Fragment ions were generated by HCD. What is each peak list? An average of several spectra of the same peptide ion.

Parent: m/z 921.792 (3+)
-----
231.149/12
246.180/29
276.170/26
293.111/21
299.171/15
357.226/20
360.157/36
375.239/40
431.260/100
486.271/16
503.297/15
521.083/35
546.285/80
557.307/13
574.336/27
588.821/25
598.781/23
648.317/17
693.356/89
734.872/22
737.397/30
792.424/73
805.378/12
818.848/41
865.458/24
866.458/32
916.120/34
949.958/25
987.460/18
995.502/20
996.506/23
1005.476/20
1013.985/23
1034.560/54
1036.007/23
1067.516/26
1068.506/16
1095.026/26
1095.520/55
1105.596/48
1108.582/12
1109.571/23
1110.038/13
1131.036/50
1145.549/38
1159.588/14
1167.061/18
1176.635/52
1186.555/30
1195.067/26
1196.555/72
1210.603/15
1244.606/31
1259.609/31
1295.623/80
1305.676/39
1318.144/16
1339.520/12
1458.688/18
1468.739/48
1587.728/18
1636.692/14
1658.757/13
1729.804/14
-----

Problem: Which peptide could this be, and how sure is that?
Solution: KFVQAYQSDEVYEAANKVFN[+0.9840]GGAVK
Confidence in the match: 0.99

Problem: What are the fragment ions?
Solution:
  246.180 y2
  276.170 b2
  293.111 internal YE
  299.171 internal VQA
  357.226 b3-H2O
  375.239 b3
  431.260 y5
  486.271 b4-NH3
  503.297 b4
  546.285 y6
  557.307 b5-NH3
  574.336 b5
  588.821 y12^2
  598.781 b10^2
  648.317 b11^2
  693.356 y7
  734.872 y14^2
  737.397 b6
  792.424 y8
  865.458 b7
  916.120 precursor-NH3^3
  949.958 y18^2
  1005.476 y19-NH3^2
  1013.985 y19^2
  1034.560 y10
  1036.007 b18^2
  1067.516 b9
  1068.506 b9 M+1
  1095.520 y20^2
  1105.596 y11
  1131.036 y21^2
  1167.061 b20^2
  1176.635 y12
  1186.555 b21-H2O^2
  1195.067 y22^2
  1196.555 b10
  1244.606 y23^2
  1295.623 b11
  1305.676 y13
  1318.144 y24^2
  1458.688 b12
  1468.739 y14
  1587.728 b13
  1658.757 b14
  1729.804 b15

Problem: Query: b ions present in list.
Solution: b2, b3, b4, b5, b6, b7, b9, b10, b11, b12, b13, b14, b15, b18 and b20.

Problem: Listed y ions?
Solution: y2, y5, y6, y7, y8, y10, y11, y12, y13, y14, y18, y19, y20, y21, y22, y23 and y24.

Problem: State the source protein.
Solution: D-methionine-binding lipoprotein MetQ (metQ, P28635), residues 245 to 269.